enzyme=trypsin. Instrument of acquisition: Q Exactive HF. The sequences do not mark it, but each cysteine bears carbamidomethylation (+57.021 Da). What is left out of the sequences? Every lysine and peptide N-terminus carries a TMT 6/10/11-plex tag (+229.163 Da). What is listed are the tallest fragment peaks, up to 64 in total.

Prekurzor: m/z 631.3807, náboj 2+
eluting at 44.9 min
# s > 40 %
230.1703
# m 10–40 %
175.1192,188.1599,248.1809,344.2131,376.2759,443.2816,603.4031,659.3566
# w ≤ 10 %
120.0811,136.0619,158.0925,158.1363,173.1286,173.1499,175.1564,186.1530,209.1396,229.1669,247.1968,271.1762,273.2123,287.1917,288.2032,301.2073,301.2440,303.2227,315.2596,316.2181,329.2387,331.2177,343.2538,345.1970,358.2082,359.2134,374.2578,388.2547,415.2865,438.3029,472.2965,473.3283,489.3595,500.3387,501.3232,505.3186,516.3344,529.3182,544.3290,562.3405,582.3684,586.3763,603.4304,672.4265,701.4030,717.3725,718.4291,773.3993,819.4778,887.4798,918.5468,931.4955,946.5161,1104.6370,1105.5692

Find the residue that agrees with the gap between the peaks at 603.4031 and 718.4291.
With a residue mass of 115.0269, asparagine (N) with deamidation matches the gap of 115.0260.

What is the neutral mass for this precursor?
1260.747 Da, obtained as 2 × (m/z − 1.00728).

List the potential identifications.
NVTN(+0.98)NLK - 0.99

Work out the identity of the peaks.
m/z 230.1703: intact tag
m/z 316.2181: a1
m/z 344.2131: b1
m/z 376.2759: y1
m/z 415.2865: a2
m/z 443.2816: b2
m/z 489.3595: y2
m/z 516.3344: a3
m/z 544.3290: b3
m/z 586.3763: y3-NH3
m/z 603.4031: y3
m/z 659.3566: b4
m/z 701.4030: y4-NH3
m/z 718.4291: y4
m/z 773.3993: b5
m/z 819.4778: y5
m/z 918.5468: y6

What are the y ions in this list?
y1, y2, y3, y4, y5 and y6.

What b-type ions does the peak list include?
b1, b2, b3, b4 and b5.